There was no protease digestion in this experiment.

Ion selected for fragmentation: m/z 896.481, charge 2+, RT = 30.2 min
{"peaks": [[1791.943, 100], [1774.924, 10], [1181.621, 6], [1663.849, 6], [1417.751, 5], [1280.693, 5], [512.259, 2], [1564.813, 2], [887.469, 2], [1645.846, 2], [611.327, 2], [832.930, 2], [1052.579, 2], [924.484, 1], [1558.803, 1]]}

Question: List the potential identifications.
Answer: AGVFHVEKNGRYSISK
P(correct): 99%

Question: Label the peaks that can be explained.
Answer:
parent	1791.943
y10	1181.621
y12	1417.751
y11	1280.693
b5	512.259
y13	1564.813
parent-H2O^2	887.469
b15	1645.846
b6	611.327
y9	1052.579
y8	924.484
b14	1558.803

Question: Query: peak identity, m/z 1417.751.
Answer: The identity of the m/z 1417.751 peak is y12: the last 12 residues (HVEKNGRYSISK), charge 1+.

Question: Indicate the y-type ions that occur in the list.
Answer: y8, y9, y10, y11, y12 and y13.

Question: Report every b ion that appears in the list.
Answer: b5, b6, b14 and b15.